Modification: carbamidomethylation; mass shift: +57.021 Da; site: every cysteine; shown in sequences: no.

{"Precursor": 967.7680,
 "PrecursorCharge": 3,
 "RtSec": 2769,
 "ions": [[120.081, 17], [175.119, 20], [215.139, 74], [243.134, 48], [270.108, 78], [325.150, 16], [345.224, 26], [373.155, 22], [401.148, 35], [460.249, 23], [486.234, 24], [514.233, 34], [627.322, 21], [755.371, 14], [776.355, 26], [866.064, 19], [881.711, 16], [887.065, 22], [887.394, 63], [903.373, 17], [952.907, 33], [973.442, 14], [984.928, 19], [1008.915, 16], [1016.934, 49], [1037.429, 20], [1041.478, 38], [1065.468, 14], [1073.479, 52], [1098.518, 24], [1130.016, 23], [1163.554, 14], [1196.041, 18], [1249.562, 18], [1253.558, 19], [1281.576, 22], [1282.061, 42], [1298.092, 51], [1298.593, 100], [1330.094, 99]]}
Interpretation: IEPGDMLLQVNEINFENM[Oxidation]SNDDAVR + a sodium ion in place of a proton (+21.982 Da) (site open) - high
Neutral mass: 2900.282 Da
Peaks accounted for:
mz,ion
120.081,F immonium
175.119,y1
215.139,a2
243.134,b2
270.108,internal PGD
345.224,y3
401.148,internal PGDM
460.249,y4
514.233,internal PGDML
776.355,y7
887.065,y23(3+)
887.394,y23(3+)+i
903.373,y15(2+)
952.907,y16(2+)
1016.934,y17(2+)
1037.429,y9
1041.478,y18-CH4SO(2+)
1073.479,y18(2+)
1130.016,y19(2+)
1249.562,y22-CH4SO(2+)
1281.576,y22(2+)
1298.092,y23-CH4SO(2+)
1298.593,y23-CH4SO(2+)+i
1330.094,y23(2+)

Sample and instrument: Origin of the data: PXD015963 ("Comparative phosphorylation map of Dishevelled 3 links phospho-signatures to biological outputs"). Material from Homo sapiens was analysed. Sample details: strain: HEK293T; material: cells, anti-FLAG immunoprecipitate (DVL3 gel band); genotype: FLAG-DVL3 overexpression; treatment: NEK2 co-expression; extract: unenriched digest. Digestion of the proteins employed trypsin. Mass spectrometer LTQ Orbitrap Elite, fragmentation HCD.